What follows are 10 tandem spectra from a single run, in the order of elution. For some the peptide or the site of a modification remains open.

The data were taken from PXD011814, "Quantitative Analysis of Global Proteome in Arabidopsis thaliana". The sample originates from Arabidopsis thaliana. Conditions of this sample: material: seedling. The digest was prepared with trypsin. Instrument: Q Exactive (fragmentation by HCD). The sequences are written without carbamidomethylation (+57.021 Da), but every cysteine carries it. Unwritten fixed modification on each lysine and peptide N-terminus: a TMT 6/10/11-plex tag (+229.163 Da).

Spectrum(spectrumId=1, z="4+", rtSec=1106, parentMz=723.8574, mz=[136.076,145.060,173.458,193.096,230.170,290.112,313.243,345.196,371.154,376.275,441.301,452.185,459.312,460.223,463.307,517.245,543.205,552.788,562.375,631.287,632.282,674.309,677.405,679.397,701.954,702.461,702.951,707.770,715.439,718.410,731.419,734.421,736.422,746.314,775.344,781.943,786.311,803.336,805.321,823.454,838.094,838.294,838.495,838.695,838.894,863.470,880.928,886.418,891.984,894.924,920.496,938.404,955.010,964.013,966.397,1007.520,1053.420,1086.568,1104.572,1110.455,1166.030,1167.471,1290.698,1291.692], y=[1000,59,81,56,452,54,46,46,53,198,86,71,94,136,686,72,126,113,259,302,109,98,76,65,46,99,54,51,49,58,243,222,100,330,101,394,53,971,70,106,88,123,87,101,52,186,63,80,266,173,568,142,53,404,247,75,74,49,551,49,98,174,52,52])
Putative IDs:
  DDGNN[Deamidated]GYSGGYTKPSGEGDVSK [strong, 95%]
PTMs: deamidation on N5
Mass error: -0.9 ppm
Share of listed intensity explained: 84%
Neutral mass: 2891.400 Da
Residues the ladder does not order: none
Fragment ions: Imm-Y at 136.076, SG internal at 145.060, cleaved tag at 230.170, b1 at 345.196, PSGE internal at 371.154, y1 at 376.275, TK-H2O internal at 441.301, TK internal at 459.312, b2 at 460.223, y2 at 463.307, b3 at 517.245, PSGEGD internal at 543.205, y9++ at 552.788, y3 at 562.375, b4 at 631.287, y4 at 677.405, GYTK internal at 679.397, y10++ at 731.419, y5 at 734.421, b5 at 746.314, a6 at 775.344, y11++ at 781.943, b6-NH3 at 786.311, b6 at 803.336, y6 at 863.470, b13-NH3++ at 886.418, y13++ at 891.984, b13++ at 894.924, y7 at 920.496, a7 at 938.404, y15-H2O++ at 955.010, y15++ at 964.013, b7 at 966.397, y8 at 1007.520, b8 at 1053.420, y9-H2O at 1086.568, y9 at 1104.572, b9 at 1110.455, b19++ at 1166.030, b10 at 1167.471

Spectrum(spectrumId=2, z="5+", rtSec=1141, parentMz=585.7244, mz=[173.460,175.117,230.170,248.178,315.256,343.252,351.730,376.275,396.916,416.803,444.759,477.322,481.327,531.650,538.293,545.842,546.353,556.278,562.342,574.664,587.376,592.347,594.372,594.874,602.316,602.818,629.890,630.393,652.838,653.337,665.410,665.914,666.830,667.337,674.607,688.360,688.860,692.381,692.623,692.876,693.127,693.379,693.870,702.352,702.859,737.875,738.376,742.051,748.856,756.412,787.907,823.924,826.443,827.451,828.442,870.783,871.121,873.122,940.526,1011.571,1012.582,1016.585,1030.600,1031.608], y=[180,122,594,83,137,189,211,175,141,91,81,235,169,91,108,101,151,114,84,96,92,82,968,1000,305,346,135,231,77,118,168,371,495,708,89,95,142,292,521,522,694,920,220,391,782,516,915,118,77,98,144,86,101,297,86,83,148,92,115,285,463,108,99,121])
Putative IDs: no peptide assigned
Neutral mass: 2923.586 Da

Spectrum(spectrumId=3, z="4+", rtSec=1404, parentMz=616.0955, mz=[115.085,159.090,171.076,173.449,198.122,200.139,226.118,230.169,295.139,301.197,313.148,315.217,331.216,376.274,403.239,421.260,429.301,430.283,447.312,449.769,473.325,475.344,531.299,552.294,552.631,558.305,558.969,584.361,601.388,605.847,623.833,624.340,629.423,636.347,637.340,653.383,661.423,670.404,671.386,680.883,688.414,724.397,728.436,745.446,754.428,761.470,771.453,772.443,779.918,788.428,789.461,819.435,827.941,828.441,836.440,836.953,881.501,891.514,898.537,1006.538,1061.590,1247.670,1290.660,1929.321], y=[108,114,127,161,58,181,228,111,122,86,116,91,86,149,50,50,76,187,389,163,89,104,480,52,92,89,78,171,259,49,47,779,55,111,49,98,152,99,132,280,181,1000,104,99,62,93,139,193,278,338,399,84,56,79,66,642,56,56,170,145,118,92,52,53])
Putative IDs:
  SIPSQTRSFHSTICRPK selected as M+1 [moderate, 75%]
Neutral mass: 2460.353 Da (M+1 peak)
Fragment ions: cleaved tag at 230.169, y3++ at 315.217, y1 at 376.274, b2 at 430.283, y2 at 473.325, y3 at 629.423, y4-NH3 at 772.443, b12++ at 779.918, y4 at 789.461, b13-NH3++ at 827.941, b13-NH3++ 13C at 828.441, b13++ at 836.440

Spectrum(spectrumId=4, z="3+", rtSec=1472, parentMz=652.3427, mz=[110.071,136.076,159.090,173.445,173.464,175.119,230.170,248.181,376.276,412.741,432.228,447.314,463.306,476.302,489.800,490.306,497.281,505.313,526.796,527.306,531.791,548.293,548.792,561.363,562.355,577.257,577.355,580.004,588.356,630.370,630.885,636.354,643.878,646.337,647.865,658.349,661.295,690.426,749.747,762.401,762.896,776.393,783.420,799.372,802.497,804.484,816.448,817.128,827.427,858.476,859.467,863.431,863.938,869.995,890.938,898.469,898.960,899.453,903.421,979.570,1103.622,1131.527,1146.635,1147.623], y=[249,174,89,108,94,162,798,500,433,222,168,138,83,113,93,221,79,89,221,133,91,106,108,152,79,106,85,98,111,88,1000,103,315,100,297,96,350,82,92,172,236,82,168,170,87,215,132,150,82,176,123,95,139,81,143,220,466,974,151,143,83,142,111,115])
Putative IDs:
  SDGGDIELDQLNAK + a sodium ion in place of a proton (+21.982 Da) (site open) [strong, 90%]
Neutral mass: 1954.006 Da
Fragment ions: cleaved tag at 230.170, y1 at 376.276, b2 at 432.228, y2 at 447.314, y7++ at 526.796, y3 at 561.363, parent-H2O+++ at 646.337, y9++ at 647.865, b5 at 661.295, y12++ at 762.401, y12++ 13C at 762.896, y5 at 802.497, b7 at 903.421

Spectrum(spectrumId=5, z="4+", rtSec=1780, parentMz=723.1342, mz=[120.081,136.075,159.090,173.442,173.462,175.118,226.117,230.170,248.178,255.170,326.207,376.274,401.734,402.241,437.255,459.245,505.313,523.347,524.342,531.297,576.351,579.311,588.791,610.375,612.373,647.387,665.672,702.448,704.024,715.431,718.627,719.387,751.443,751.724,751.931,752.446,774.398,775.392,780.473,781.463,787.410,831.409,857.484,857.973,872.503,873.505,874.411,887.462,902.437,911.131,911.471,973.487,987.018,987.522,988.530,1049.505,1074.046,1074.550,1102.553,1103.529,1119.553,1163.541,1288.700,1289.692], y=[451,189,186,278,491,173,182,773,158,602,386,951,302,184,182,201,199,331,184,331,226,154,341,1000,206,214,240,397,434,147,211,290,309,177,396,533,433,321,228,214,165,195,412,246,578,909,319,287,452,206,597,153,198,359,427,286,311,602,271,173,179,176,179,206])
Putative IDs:
  TAEWGLSAVKPDSGDDGISFK + a sodium ion in place of a proton (+21.982 Da) (site open) [weak, 40%]
Neutral mass: 2888.508 Da
Fragment ions: Imm-F at 120.081, Imm-W at 159.090, cleaved tag at 230.170, y1 at 376.274, y6++ at 459.245, y2 at 523.347, b3 at 531.297, y9++ at 588.791, y3 at 610.375, parent-H2O++++ at 718.627, b10++ at 751.443, b5 at 774.398, y5 at 780.473, b12++ at 857.484, b15++ at 987.018, b15++ 13C at 987.522

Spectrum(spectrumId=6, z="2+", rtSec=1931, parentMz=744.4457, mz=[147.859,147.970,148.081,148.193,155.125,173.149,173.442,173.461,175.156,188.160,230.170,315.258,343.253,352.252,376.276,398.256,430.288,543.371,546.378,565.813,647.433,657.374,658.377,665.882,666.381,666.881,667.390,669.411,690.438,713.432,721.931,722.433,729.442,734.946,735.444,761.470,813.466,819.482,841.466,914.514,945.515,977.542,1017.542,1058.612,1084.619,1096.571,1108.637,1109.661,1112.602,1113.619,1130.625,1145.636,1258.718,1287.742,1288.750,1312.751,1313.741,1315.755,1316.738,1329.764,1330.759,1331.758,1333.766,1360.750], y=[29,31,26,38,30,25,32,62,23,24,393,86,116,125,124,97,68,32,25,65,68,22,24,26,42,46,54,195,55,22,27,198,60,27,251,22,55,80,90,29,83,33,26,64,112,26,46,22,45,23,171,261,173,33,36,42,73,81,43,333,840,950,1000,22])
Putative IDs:
  LSIFETGIK, carrying a sodium ion in place of a proton (+21.982 Da) at an undetermined site [strong, 90%]
Protein match: ATP synthase subunit beta, chloroplastic (atpB, P19366)
Position in protein: 146-154
Organism: Arabidopsis thaliana
Neutral mass: 1486.877 Da
Fragment ions: cleaved tag at 230.170, a1 at 315.258, b1 at 343.253, y1 at 376.276, b2 at 430.288, b3 at 543.371, y3 at 546.378, y4 at 647.433, b4 at 690.438, parent-H2O++ at 735.444, a5 at 813.466, b5 at 841.466, y6 at 945.515, y7 at 1058.612, a8 at 1084.619, b8 at 1112.602, y8 at 1145.636

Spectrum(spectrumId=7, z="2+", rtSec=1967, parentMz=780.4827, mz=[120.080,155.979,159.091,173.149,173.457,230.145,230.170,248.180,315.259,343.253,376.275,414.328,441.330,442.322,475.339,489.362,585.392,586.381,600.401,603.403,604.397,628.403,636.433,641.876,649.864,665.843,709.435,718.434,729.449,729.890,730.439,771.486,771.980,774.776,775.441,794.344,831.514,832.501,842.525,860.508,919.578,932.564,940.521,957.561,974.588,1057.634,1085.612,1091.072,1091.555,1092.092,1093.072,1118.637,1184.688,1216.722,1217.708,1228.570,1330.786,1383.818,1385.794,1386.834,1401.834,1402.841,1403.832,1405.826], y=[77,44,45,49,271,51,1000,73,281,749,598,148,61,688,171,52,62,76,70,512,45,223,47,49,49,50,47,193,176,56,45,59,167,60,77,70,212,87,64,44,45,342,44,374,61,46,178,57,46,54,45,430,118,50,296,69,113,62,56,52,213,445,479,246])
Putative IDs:
  LVWTLDQVK [very strong, 99%]
PTMs: only the fixed ones
Mass error: +1.3 ppm
Share of listed intensity explained: 65%
Neutral mass: 1558.951 Da
Residues the ladder does not order: none
Fragment ions: Imm-W at 159.091, cleaved tag at 230.170, a1 at 315.259, b1 at 343.253, y1 at 376.275, a2 at 414.328, b2 at 442.322, y2 at 475.339, y3-H2O at 585.392, y3-NH3 at 586.381, a3 at 600.401, y3 at 603.403, b3 at 628.403, y4 at 718.434, b4 at 729.449, y5 at 831.514, b5 at 842.525, y6 at 932.564, b6 at 957.561, b7 at 1085.612, y7 at 1118.637, b8 at 1184.688, y8 at 1217.708

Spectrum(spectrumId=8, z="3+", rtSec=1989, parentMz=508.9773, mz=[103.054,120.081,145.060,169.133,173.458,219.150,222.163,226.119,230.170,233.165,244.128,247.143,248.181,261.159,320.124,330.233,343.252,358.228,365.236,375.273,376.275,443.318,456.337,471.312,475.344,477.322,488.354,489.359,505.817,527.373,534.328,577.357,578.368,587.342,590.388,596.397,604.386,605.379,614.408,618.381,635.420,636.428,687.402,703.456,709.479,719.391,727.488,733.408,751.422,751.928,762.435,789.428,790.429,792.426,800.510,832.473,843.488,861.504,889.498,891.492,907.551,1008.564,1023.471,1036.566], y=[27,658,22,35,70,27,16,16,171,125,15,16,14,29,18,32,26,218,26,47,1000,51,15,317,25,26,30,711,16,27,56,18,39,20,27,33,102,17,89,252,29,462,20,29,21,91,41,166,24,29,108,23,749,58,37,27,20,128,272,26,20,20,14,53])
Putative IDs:
  QIFN[Deamidated]GVFLK [very strong, 99%]
PTMs: deamidation on N4
Mass error: -1.1 ppm
Share of listed intensity explained: 81%
Neutral mass: 1523.910 Da
Residues the ladder does not order: none
Fragment ions: Imm-F at 120.081, VF-CO internal at 219.150, cleaved tag at 230.170, IF-CO internal at 233.165, VF internal at 247.143, IF internal at 261.159, FN[Deamidated]G internal at 320.124, a1 at 330.233, b1 at 358.228, y1 at 376.275, a2 at 443.318, b2 at 471.312, y2 at 489.359, a3 at 590.388, b3 at 618.381, y3 at 636.428, b4 at 733.408, a5 at 762.435, b5 at 790.429, a6 at 861.504, b6 at 889.498, y6 at 907.551, b7 at 1036.566

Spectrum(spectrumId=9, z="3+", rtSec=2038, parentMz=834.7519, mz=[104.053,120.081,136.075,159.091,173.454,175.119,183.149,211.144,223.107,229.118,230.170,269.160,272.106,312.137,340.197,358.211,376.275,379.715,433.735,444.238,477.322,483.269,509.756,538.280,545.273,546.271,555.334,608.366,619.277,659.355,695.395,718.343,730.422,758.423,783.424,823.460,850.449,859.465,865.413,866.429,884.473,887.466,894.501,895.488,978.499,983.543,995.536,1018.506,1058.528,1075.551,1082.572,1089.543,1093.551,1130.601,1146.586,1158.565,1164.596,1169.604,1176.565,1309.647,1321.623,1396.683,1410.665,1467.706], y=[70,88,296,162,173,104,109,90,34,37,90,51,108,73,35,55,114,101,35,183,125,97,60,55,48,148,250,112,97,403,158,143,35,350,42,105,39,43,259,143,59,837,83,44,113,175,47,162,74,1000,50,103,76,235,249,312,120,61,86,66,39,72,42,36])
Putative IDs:
  NSDIVEM[Oxidation]ASYAPLFVNTNDR selected as M+1 [strong, 90%]
PTMs: oxidation on M7
Share of listed intensity explained: 55%
Neutral mass: 2501.234 Da (M+1 peak)
Residues the ladder does not order: N1-D3, M7-A8, N16-D19
Fragment ions: Imm-M at 104.053, Imm-F at 120.081, Imm-Y at 136.075, y1 at 175.119, PL-CO internal at 183.149, PL internal at 211.144, DI internal at 229.118, cleaved tag at 230.170, PLF internal at 358.211, y9++ at 538.280, b3 at 546.271, y5 at 619.277, b4 at 659.355, y6 at 718.343, b5 at 758.423, a6 at 859.465, y7 at 865.413, b6 at 887.466, y8 at 978.499, y9-NH3 at 1058.528, y9 at 1075.551, y10 at 1146.586, y11 at 1309.647, y12 at 1396.683

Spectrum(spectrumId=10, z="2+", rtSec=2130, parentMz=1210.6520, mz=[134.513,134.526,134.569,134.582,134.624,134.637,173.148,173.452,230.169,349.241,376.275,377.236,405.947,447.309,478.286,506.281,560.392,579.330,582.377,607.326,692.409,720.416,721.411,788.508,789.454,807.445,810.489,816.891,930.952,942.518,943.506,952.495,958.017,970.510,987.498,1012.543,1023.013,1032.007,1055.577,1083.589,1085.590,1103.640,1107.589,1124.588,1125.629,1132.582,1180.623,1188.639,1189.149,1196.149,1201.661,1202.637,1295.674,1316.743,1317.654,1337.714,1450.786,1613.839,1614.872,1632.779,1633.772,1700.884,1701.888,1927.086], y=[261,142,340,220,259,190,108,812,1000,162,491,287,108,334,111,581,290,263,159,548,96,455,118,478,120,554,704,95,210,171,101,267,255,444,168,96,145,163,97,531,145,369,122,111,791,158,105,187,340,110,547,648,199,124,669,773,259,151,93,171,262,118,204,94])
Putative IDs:
  FETLSYLPDLSDVELAK + a sodium ion in place of a proton (+21.982 Da) (site open) [strong, 90%]
Neutral mass: 2419.289 Da
Fragment ions: cleaved tag at 230.169, a1 at 349.241, y1 at 376.275, b1 at 377.236, y2 at 447.309, a2 at 478.286, b2 at 506.281, y3 at 560.392, a3 at 579.330, b3 at 607.326, b4 at 720.416, y5 at 788.508, b5 at 807.445, b6-H2O at 952.495, y15++ at 958.017, b6 at 970.510, y7 at 1012.543, b7 at 1083.589, y8 at 1125.629, b8 at 1180.623, parent-H2O++ at 1201.661, b9 at 1295.674, y10 at 1337.714, y11 at 1450.786, y12 at 1613.839, b12 at 1632.779, b12 13C at 1633.772, y13 at 1700.884, y13 13C at 1701.888